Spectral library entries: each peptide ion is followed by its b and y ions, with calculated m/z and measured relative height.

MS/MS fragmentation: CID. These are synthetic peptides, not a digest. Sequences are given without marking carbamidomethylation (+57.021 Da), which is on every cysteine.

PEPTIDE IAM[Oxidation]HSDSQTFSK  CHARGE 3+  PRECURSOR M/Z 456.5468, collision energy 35
147.113  1 (y1)
185.128  6 (b2)
234.145  2 (y2)
235.115  1 (b4(2+))
241.634  1 (y4(2+))
278.631  1 (b5(2+))
305.663  1 (y5(2+))
332.164  1 (b3)
336.145  6 (b6(2+))
349.179  1 (y6(2+))
379.661  2 (b7(2+))
381.213  4 (y3)
406.693  1 (y7(2+))
443.690  4 (b8(2+))
469.223  2 (b4)
482.261  13 (y4)
494.214  2 (b9(2+))
518.738  4 (y9(2+))
556.255  1 (b5)
567.748  1 (b10(2+))
592.256  52 (y10(2+))
610.320  7 (y5)
611.264  3 (b11(2+))
627.775  100 (y11(2+))
671.282  3 (b6)
697.352  7 (y6)
758.314  1 (b7)
812.378  2 (y7)
886.372  1 (b8)
899.411  2 (y8)
987.420  1 (b9)
1036.469  1 (y9)

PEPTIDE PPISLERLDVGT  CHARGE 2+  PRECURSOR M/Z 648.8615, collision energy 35
195.113  1 (b2)
276.155  1 (y3)
308.197  7 (b3)
330.687  1 (y6(2+))
391.182  1 (y4)
395.209  5 (y7(2+))
395.229  5 (b4)
397.232  4 (b7(2+))
451.751  1 (y8(2+))
453.774  3 (b8(2+))
495.267  1 (y9(2+))
504.266  2 (y5)
508.313  3 (b5)
511.287  100 (b9(2+))
551.809  2 (y10(2+))
560.822  35 (b10(2+))
589.332  17 (b11(2+))
600.335  29 (y11(2+))
637.356  4 (b6)
660.367  7 (y6)
789.410  14 (y7)
793.457  3 (b7)
902.494  8 (y8)
906.541  3 (b8)
989.526  38 (y9)
1021.568  6 (b9)
1102.610  13 (y10)
1120.636  3 (b10)
1177.658  2 (b11)
1199.663  17 (y11)

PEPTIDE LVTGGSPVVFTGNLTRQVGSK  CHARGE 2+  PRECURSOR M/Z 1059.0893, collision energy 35
314.207  1 (b3)
371.229  24 (b4)
390.235  8 (y4)
428.250  4 (b5)
515.282  4 (b6)
518.293  2 (y5)
530.299  4 (y10(2+))
654.357  5 (y12(2+))
674.394  15 (y6)
711.404  9 (b8)
753.425  7 (y14(2+))
775.442  20 (y7)
800.446  41 (b16(2+))
801.952  54 (y15(2+))
810.472  26 (b9)
845.468  47 (y16(2+))
864.476  6 (b17(2+))
873.979  19 (y17(2+))
888.526  15 (y8)
902.489  33 (y18(2+))
942.521  10 (b19(2+))
953.013  68 (y19(2+))
957.540  11 (b10)
986.037  12 (b20(2+))
1002.547  23 (y20(2+))
1002.569  23 (y9)
1115.609  4 (b12)
1160.638  65 (y11)
1229.652  5 (b13)
1307.707  100 (y12)
1342.737  2 (b14)
1406.775  59 (y13)
1443.784  7 (b15)
1505.844  15 (y14)
1599.885  12 (b16)
1602.896  48 (y15)
1689.928  6 (y16)
1727.944  5 (b17)
1746.950  1 (y17)
1803.971  5 (y18)
1827.012  27 (b18)
1884.034  5 (b19)
1905.019  2 (y19)

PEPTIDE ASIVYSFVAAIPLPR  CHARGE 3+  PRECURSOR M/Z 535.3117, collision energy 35
159.076  1 (b2)
175.119  2 (y1)
193.132  1 (y3(2+))
241.658  10 (y4(2+))
272.160  5 (b3)
272.172  5 (y2)
298.200  2 (y5(2+))
333.719  2 (y6(2+))
369.237  2 (y7(2+))
371.229  8 (b4)
385.256  1 (y3)
482.309  100 (y4)
492.305  4 (y9(2+))
535.821  1 (y10(2+))
595.393  4 (y5)
617.353  12 (y11(2+))
621.324  2 (b6)
666.430  4 (y6)
666.887  10 (y12(2+))
723.429  1 (y13(2+))
737.467  5 (y7)
768.393  1 (b7)
836.535  1 (y8)
867.461  1 (b8)
938.498  4 (b9)
983.604  1 (y9)
1009.535  22 (b10)
1122.619  2 (b11)